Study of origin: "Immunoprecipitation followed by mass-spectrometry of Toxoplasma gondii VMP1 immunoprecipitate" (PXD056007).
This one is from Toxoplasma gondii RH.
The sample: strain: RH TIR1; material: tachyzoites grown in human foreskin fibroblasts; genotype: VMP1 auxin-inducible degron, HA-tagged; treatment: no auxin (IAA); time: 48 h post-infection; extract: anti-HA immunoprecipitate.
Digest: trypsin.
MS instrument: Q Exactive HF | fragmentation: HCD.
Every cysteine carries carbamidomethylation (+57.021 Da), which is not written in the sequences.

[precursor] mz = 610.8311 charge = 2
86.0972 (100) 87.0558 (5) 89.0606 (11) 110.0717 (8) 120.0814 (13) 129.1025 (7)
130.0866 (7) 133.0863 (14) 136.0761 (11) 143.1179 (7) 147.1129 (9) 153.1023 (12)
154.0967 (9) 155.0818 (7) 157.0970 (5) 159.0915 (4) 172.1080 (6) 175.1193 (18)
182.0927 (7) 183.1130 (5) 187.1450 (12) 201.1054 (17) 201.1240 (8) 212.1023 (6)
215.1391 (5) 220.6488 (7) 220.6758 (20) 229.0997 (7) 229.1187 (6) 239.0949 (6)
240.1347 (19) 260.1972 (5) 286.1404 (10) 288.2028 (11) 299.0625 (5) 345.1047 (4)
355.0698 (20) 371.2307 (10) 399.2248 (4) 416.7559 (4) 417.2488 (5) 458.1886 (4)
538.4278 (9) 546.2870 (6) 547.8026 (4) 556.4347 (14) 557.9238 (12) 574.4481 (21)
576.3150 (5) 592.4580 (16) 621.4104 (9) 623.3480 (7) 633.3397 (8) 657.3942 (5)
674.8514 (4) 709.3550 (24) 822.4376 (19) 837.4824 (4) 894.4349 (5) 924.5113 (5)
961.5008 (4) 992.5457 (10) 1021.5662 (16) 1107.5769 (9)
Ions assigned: 86.0972 -> imm L/I, 136.0761 -> imm Y, 175.1193 -> y1, 201.1240 -> a2, 229.1187 -> b2, 286.1404 -> b3, 288.2028 -> y2, 371.2307 -> a4, 399.2248 -> b4, 417.2488 -> y3, 546.2870 -> y4, 709.3550 -> y5, 822.4376 -> y6, 992.5457 -> y8, 1107.5769 -> y9
Likeliest peptide: IS(+27.99)GLIYEEIR
Match confidence: leaning, 65%
Runners-up: (+27.99)-ISGLIYEEIR [doubtful, 25%]
The fragments leave the site open.
From protein: Histone H4 (BN1205_092350, B9PNK6) | Observed mass: 1219.648 Da